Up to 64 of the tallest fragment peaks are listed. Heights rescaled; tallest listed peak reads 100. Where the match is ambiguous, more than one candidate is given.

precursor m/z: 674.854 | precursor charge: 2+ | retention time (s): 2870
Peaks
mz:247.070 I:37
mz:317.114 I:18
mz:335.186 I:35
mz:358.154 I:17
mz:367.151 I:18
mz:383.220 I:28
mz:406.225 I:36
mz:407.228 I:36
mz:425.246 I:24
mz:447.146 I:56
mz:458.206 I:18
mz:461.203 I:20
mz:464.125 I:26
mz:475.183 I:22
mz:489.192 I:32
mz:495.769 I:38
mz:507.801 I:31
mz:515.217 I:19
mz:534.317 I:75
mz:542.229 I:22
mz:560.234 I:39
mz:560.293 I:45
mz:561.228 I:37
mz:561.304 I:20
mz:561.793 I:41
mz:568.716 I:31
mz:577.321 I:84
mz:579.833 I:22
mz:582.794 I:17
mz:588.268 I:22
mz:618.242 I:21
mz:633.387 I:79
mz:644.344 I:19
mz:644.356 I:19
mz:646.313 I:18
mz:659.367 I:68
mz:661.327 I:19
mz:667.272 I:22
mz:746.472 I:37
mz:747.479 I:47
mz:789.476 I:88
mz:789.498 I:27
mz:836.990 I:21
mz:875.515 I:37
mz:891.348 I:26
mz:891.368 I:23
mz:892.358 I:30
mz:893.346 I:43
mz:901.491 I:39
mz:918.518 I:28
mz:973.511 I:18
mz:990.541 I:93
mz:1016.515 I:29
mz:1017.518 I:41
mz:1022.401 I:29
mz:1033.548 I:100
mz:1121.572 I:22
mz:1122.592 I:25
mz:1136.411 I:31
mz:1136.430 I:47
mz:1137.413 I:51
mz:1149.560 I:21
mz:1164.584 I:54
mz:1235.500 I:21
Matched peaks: y3 +TSK at 335.19 | y4 +A at 406.23 | y5 +K(carb) at 577.32 | y7 +IV at 789.48 | y8 +E at 918.52 | y9 +D at 1033.55 | y10 +M at 1164.58 | y10^2 at 582.79 | b5 at 560.23 | y5-17 at 560.29 | y6-17 at 659.37 | y8-17 at 901.49 | y9-17 at 1016.52 | b5-18 at 542.23
Peptide: ALMDEIVK(carb)ATSK [75%]
Precursor neutral mass: 1347.693 Da

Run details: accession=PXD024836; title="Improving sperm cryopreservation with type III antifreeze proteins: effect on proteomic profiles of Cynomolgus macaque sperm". Conditions of this sample: organism: Macaca fascicularis; material: sperm. Digestion protease: trypsin. The mass spectrometer used for acquisition was timsTOF Pro.